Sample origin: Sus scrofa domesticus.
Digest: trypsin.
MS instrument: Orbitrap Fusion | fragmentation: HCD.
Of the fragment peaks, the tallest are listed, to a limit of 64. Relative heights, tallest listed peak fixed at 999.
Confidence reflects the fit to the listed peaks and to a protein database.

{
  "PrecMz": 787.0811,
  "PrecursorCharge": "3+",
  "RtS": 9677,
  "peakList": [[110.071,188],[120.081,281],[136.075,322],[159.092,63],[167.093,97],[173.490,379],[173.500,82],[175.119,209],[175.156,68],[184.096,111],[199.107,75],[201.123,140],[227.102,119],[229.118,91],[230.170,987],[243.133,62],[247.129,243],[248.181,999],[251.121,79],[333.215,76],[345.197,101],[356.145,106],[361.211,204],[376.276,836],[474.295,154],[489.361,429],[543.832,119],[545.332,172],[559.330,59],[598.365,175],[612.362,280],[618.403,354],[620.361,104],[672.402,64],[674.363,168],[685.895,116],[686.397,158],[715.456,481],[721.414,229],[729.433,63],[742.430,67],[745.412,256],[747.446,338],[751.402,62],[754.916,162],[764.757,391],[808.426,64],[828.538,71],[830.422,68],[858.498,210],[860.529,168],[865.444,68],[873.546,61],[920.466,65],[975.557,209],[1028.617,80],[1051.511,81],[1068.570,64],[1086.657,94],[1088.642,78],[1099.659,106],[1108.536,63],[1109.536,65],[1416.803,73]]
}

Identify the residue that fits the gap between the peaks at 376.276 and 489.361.
The step is 113.085; leucine or isoleucine (L/I) has residue mass 113.084 and matches it.

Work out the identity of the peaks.
376.276: y(1) +K(+229.16)
489.361: y(2) +L
618.403: y(3) +E
747.446: y(4) +E
860.529: y(5) +L
975.557: y(6) +D
1088.642: y(7) +I
751.402: b(4)
865.444: b(5) +N
1051.511: b(7) +AD
1108.536: b(8) +G
729.433: y(4)-H2O
251.121: a(2)
620.361: int FDK(+229.16)
120.081: imm F
136.075: imm Y
230.170: intact tag
1109.536: b(8) iso1

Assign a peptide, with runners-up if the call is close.
MFDK(+229.16)NADGYIDLEELK(+229.16) - 0.99

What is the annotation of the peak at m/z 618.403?
The ion y(3) accounts for m/z 618.403: the last 3 residues (ELK), charge 1+.

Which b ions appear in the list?
b4, b5, b7 and b8.

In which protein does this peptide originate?
Troponin C, slow skeletal and cardiac muscles (TNNC1, P63317), residues 103 to 118.